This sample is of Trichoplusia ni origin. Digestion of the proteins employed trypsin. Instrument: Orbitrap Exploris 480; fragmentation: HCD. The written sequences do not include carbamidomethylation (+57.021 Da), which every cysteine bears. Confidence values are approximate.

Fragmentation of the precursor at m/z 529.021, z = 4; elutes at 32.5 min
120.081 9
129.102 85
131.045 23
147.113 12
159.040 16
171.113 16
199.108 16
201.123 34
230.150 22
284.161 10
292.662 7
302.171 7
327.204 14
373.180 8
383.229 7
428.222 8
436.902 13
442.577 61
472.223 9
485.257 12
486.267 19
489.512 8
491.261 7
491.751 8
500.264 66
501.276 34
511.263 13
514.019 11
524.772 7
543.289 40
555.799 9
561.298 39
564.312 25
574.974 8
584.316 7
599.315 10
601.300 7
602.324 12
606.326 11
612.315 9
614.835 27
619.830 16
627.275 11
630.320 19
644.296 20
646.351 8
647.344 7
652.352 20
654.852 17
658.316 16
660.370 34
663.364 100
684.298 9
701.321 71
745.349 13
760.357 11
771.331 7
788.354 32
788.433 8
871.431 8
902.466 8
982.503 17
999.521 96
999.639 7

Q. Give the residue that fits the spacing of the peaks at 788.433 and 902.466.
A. The distance between the peaks is 114.033, which fits the residue mass of asparagine (N), 114.043.

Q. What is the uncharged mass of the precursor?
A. The calculation (m/z − 1.00728) × 4 returns 2112.055 Da.

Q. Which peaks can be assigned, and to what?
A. {"y1 +K": 147.113, "y4 +ERE": 561.298, "y5 +V": 660.370, "y6 +Q": 788.433, "y7 +N": 902.466, "y8 +P": 999.521, "y8²⁺": 500.264, "y9²⁺ +K": 564.312, "y10²⁺ +T": 614.835, "y11²⁺ +P": 663.364, "y11³⁺": 442.577, "y17³⁺": 652.352, "y17⁴⁺": 489.512, "b1 +(carb)-D": 159.040, "b3 +LR": 428.222, "b5 +TD": 644.296, "b6 +G": 701.321, "b7 +S": 788.354, "y1-H2O": 129.102, "y4-H2O": 543.289, "y8-NH3": 982.503, "y8-H2O²⁺": 491.261, "y8-NH3²⁺": 491.751, "y9-NH3²⁺": 555.799, "y10-NH3²⁺": 606.326, "y11-NH3²⁺": 654.852, "b4-H2O": 511.263, "b5-NH3": 627.275, "b6-NH3": 684.298, "b7-NH3": 771.331, "a1": 131.045, "a7": 760.357, "int. PT-CO": 171.113, "int. PT": 199.108, "int. TK": 230.150, "int. PTK": 327.204, "int. RTD": 373.180, "int. LRTD": 486.267}

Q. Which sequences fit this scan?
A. {"(carb)-DLRTDGSPTKPNQVEREK": 0.85}